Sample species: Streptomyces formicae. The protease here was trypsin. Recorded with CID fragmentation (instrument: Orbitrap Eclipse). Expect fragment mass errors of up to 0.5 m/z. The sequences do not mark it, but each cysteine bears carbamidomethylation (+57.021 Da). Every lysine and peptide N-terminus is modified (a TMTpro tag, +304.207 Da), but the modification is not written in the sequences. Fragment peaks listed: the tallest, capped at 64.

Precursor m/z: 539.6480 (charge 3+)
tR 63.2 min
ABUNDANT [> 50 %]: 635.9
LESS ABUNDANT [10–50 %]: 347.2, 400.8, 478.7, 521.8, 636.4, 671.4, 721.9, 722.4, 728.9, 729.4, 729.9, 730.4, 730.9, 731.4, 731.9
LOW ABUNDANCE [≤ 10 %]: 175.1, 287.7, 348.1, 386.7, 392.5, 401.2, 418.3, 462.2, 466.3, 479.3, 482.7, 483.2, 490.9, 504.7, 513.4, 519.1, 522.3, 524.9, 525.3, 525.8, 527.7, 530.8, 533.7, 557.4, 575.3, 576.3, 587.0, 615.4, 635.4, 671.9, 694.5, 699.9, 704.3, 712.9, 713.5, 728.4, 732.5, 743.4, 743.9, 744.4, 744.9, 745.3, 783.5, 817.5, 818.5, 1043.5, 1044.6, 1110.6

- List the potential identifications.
  LRPEIEIDATR (99%)

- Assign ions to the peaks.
  175.1 -> y1, 347.2 -> y3, 462.2 -> y4, 575.3 -> y5, 704.3 -> y6, 817.5 -> y7, 1043.5 -> y9, 418.3 -> b1, 287.7 -> b2(2+), 521.8 -> b6(2+), 635.9 -> b8(2+), 721.9 -> b10(2+), 557.4 -> b2-NH3, 783.5 -> b4-NH3, 671.4 -> b3 or b9(2+), 576.3 -> y5 M+1, 818.5 -> y7 M+1, 1044.6 -> y9 M+1

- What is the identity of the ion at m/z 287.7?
  The signal at m/z 287.7 is annotated b2(2+): the first 2 residues (LR), charge 2+.

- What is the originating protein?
  Uncharacterized protein Q1 colocalized with Q (KY5_6201c, A0A291QHM5), residues 21 to 31.

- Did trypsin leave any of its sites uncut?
  The peptide contains none.

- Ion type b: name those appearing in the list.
  b1, b2, b6, b8 and b10.